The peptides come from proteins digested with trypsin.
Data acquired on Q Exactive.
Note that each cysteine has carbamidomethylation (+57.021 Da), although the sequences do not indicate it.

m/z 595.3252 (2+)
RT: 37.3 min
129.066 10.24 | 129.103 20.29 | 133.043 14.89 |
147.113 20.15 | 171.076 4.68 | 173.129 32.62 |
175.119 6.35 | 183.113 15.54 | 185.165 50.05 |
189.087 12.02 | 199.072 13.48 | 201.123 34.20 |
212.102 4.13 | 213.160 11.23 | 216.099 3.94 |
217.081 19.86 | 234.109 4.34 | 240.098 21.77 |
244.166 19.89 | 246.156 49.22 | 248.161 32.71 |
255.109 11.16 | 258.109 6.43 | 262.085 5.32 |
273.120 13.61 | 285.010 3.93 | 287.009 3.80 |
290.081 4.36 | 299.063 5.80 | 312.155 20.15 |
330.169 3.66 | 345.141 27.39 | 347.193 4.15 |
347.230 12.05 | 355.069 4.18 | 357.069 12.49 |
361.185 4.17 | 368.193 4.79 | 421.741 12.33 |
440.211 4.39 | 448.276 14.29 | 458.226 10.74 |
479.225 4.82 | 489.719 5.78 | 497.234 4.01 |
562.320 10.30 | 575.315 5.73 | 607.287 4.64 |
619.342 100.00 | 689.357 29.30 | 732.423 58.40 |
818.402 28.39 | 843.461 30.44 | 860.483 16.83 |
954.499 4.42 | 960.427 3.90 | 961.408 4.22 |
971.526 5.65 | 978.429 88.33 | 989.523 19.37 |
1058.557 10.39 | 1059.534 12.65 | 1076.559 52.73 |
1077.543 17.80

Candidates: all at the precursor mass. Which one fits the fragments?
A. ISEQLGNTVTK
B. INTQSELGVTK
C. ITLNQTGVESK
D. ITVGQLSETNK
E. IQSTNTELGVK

Select A (ISEQLGNTVTK). The matched b and y ions number 13 for A, 4 for B, 2 for C, 2 for D and 2 for E.

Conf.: secure
Peaks accounted for: 129.103 y1-18, 147.113 y1, 173.129 a2, 183.113 b2-18, 189.087 SE-28 internal, 199.072 SE-18 internal, 201.123 b2, 216.099 NT internal, 217.081 SE internal, 240.098 EQ-18 internal, 248.161 y2, 255.109 GNT-18 internal, 258.109 EQ internal, 273.120 GNT internal, 312.155 b3-18, 330.169 b3, 345.141 SEQ internal, 347.230 y3, 421.741 y8-18^2, 440.211 b4-18, 448.276 y4, 458.226 b4, 562.320 y5, 619.342 y6, 732.423 y7, 843.461 y8-17, 860.483 y8, 971.526 y9-18, 989.523 y9, 1058.557 y10-18, 1059.534 y10-17, 1076.559 y10